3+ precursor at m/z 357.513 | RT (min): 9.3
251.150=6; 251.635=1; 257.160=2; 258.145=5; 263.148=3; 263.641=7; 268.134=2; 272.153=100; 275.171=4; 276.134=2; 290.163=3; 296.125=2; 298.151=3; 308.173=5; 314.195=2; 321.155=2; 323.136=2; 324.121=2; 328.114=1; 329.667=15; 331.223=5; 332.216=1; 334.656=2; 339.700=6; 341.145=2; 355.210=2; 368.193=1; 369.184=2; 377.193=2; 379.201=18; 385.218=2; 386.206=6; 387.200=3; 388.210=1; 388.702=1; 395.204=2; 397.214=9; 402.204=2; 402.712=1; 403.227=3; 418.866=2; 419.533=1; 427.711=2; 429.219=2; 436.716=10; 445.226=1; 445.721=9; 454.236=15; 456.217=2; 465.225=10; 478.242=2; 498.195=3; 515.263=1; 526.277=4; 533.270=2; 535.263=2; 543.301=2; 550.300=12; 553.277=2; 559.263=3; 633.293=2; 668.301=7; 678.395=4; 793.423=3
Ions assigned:
m/z 275.171: y2
m/z 403.227: y3
m/z 550.300: y4
m/z 678.395: y5
m/z 339.700: y5 2+
m/z 793.423: y6
m/z 397.214: y6 2+
m/z 454.236: y7 2+
m/z 668.301: b5
m/z 334.656: b5 2+
m/z 257.160: y2-H2O
m/z 258.145: y2-NH3
m/z 385.218: y3-H2O
m/z 386.206: y3-NH3
m/z 533.270: y4-NH3
m/z 388.210: y6-H2O 2+
m/z 388.702: y6-NH3 2+
m/z 445.226: y7-H2O 2+
m/z 445.721: y7-NH3 2+
Proposed peptide: YNDKFQQK
ID confidence: very strong
Formula: C48H71N13O15; Monoisotopic mass: 1069.5193 Da; Explained intensity: 28%; Backbone bonds with an ion: 6 of 7; Neutral mass: 1069.517 Da
Probable co-eluting peptide: GLHSTGDVDPDRR (4+), giving b3 308.173, y2 331.223, b4 395.204, y4 543.301, b6 553.277

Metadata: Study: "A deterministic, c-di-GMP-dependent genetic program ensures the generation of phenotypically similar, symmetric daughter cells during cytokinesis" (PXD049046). Species of origin: Myxococcus xanthus. Experimental condition: material: cells; treatment: biotin 100 µM and cephalexin 35 µg/ml; time: 4 h; medium: 1% CTT liquid medium; extract: streptavidin enrichment of biotinylated proteins, on-bead tryptic digest. Digestion protease: trypsin. The instrument in this experiment was Orbitrap Exploris 480; ions were fragmented by HCD.